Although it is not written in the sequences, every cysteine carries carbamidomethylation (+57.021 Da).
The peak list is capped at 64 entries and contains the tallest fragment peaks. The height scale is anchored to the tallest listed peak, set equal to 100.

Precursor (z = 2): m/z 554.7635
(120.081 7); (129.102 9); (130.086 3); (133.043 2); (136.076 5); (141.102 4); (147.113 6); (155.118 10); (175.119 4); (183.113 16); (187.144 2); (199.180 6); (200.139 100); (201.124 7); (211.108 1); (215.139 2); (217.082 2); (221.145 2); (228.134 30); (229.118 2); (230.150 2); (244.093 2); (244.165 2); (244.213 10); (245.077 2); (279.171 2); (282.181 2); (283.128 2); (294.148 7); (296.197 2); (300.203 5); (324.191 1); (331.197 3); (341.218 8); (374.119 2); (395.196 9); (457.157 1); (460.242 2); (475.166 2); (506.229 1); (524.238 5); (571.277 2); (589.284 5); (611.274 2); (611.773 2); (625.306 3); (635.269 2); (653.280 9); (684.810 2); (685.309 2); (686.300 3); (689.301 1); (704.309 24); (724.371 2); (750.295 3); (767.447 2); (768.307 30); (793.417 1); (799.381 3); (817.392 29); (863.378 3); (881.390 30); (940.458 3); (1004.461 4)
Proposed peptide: NLIDEETM(+15.99)K
Probability correct: 0.99
Mods: oxidation on M8
Molecular formula: C45H77N11O19S
Theoretical neutral mass: 1107.5118 Da
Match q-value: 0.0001
Matched peaks:
- y1-18, 129.102
- y1-17, 130.086
- y1, 147.113
- a2, 200.139
- internal ID-28, 201.124
- b2-17, 211.108
- internal DE-28, 217.082
- b2, 228.134
- internal ID, 229.118
- y2-64, 230.150
- internal DE, 245.077
- y2, 294.148
- b3-17, 324.191
- y3-64, 331.197
- b3, 341.218
- internal DEE, 374.119
- y3, 395.196
- y4-64, 460.242
- internal DEET, 475.166
- y4-18, 506.229
- y4, 524.238
- y5-64, 589.284
- y5-18, 635.269
- y5, 653.280
- y6-64, 704.309
- y6-18, 750.295
- y6, 768.307
- y7-64, 817.392
- y7-18, 863.378
- y7, 881.390

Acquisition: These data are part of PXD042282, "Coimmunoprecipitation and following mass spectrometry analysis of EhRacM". organism=Entamoeba histolytica HM-1:IMSS. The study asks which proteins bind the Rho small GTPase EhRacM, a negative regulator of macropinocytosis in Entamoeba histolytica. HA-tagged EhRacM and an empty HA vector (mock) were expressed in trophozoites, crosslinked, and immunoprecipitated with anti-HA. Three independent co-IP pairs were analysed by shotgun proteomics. DSP crosslinking, anti-HA agarose immunoprecipitation, HA-peptide elution; SP3 cleanup, reduction/alkylation, on-bead trypsin digestion; nanoLC C18 reverse-phase, Orbitrap Fusion Lumos DDA with HCD; Mascot/Scaffold search. Sample details: strain: HM-1:IMSS; material: trophozoites; genotype: empty vector (pEhEx-HA mock); treatment: DSP crosslinking; medium: BIS medium; extract: anti-HA co-immunoprecipitation eluate. The proteins underwent trypsin digestion. The experiment used Orbitrap Fusion Lumos as its mass spectrometer.